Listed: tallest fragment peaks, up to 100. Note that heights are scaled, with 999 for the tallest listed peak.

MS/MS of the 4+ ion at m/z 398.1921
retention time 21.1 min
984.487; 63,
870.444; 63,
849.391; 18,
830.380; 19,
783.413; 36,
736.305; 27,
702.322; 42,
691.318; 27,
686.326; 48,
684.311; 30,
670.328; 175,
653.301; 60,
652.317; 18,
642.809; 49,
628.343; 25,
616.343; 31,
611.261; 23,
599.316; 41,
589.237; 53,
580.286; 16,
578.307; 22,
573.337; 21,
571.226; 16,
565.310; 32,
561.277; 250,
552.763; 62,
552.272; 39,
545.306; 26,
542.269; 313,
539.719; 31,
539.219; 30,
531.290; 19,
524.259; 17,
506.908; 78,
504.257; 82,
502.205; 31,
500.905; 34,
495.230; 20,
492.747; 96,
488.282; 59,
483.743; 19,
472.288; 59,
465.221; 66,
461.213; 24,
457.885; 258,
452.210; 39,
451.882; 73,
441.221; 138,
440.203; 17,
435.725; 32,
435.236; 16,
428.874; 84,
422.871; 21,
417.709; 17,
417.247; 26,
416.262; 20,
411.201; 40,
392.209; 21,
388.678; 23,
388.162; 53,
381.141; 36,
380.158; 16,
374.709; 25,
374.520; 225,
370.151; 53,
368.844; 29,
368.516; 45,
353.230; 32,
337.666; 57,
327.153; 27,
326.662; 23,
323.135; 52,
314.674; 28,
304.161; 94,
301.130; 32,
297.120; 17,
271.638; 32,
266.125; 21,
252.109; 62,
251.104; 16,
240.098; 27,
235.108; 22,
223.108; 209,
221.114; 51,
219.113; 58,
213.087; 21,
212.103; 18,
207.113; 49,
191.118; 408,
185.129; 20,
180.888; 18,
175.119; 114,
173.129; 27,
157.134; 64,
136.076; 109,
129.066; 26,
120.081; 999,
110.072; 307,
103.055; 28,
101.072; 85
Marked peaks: 101.07 [imm Q] | 110.07 [imm H] | 120.08 [imm F] | 136.08 [imm Y] | 175.12 [y1] | 191.12 [a2] | 207.11 [int FS-CO] | 219.11 [b2] | 221.11 [y3^2+] | 223.11 [int SY-CO] | 235.11 [int FS] | 251.10 [int SY] | 252.11 [int HN] | 271.64 [y4^2+] | 301.13 [int YH] | 304.16 [y2] | 326.66 [y5-H2O^2+] | 327.15 [y5-NH3^2+] | 370.15 [int SYH-H2O] | 374.52 [y9^3+] | 388.16 [int SYH] | 392.21 [y6^2+] | 428.87 [y10^3+] | 435.73 [y7^2+] | 441.22 [y3] | 457.89 [y11^3+] | 483.74 [y8-H2O^2+] | 492.75 [y8^2+] | 502.21 [int SYHN] | 506.91 [y12^3+] | 524.26 [y4-H2O] | 542.27 [y4] | 552.27 [y9-H2O^2+] | 552.76 [y9-NH3^2+] | 561.28 [y9^2+] | 642.81 [y10^2+] | 652.32 [y5-H2O] | 653.30 [y5-NH3] | 670.33 [y5] | 686.33 [y11^2+] | 783.41 [y6] | 870.44 [y7] | 984.49 [y8]
Interpretation: AFSYHNSLQTHER
How sure: near certain
Elemental formula: C69H100N22O22; Theoretical neutral mass: 1588.7383 Da; Error: +0.7 ppm; Explained intensity: 73%; Protein: Zinc finger protein 799 (ZNF799, Q96GE5); Protein's organism: Homo sapiens; Observed mass: 1588.739 Da; Residues the ladder does not order: none

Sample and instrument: Material from Homo sapiens was analysed. Protein cleavage by trypsin. Frag. method: HCD.